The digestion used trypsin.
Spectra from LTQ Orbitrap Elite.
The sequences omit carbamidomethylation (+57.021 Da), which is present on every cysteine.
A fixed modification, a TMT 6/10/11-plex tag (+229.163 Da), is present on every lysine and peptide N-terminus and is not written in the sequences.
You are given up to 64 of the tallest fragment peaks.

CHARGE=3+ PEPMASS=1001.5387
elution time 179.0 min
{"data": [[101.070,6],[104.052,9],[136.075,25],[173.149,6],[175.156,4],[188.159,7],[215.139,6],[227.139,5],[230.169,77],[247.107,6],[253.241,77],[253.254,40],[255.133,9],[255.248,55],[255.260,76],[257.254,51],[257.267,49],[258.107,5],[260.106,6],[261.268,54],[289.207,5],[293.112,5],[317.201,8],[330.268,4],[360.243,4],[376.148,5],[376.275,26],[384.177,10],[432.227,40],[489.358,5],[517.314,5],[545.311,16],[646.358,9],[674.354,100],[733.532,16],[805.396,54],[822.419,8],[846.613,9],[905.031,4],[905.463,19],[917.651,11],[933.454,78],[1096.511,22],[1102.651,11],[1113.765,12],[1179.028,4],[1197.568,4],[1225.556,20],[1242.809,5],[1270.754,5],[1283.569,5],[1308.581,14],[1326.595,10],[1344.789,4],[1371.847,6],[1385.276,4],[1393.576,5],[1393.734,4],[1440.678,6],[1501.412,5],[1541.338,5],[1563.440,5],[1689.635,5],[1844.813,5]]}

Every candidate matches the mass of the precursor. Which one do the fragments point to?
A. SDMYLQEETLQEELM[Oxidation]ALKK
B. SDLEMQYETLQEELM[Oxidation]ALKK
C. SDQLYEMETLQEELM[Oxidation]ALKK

B, namely SDLEMQYETLQEELM[Oxidation]ALKK. Compare the matched b and y ions: 9 for A, 13 for B and 9 for C.

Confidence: confident
Peaks accounted for:
674.354  b4
933.454  b6
230.169  tag ion
805.396  b5
432.227  b2
376.275  y1
136.075  immonium Y
1096.511  b7
1225.556  b8
545.311  b3
733.532  y2
1113.765  y6-CH4SO
917.651  y4
1326.595  b9
846.613  y3
646.358  a4
104.052  immonium M
317.201  b1
101.070  immonium Q
1371.847  y8-CH4SO
289.207  a1
517.314  a3
1242.809  y7-CH4SO
1197.568  a8